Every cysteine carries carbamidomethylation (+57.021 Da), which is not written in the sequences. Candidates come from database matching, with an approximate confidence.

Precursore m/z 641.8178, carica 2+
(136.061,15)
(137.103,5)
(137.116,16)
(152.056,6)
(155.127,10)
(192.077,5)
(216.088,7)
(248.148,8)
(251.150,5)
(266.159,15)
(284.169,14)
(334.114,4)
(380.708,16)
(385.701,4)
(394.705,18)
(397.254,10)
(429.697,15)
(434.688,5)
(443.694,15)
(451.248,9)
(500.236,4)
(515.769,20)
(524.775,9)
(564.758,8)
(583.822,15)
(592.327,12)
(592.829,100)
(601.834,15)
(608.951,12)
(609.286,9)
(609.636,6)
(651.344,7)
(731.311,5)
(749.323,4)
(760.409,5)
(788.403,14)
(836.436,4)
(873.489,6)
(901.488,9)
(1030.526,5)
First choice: R(+10)S(ph)LTNSHLEK(+8)
Chance of being right: 95%
Modifications: a heavy SILAC label on R1, phosphorylation on S2 and a heavy SILAC label on K10; Molecular formula: C37[13C]12H86N11[15N]6O20P; Theoretical neutral mass: 1281.6197 Da; Bond coverage: 6 of 9; Protein match: Sodium-coupled neutral amino acid symporter 1 (SLC38A1, Q9H2H9); Species: Homo sapiens; Precursor neutral mass: 1281.621 Da
Assignments:
ion	m/z
y1-H2O	137.116
y1	155.127
int HL	251.150
y2-H2O	266.159
y2	284.169
b2	334.114
b7-H3PO4 2+	394.705
y3	397.254
b7-H2O 2+	434.688
b7 2+	443.694
b8-H3PO4 2+	451.248
b8 2+	500.236
b9-H3PO4 2+	515.769
b9 2+	564.758
precursor-H3PO4 2+	592.829
b6-H3PO4	651.344
b6-H2O	731.311
b6	749.323
b7-H3PO4	788.403
y7	836.436
b8-H3PO4	901.488
b9-H3PO4	1030.526

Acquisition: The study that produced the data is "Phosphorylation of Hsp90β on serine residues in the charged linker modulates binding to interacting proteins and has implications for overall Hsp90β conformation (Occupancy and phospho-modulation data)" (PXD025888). Derived from Homo sapiens. For these measurements the instrument was Orbitrap Fusion.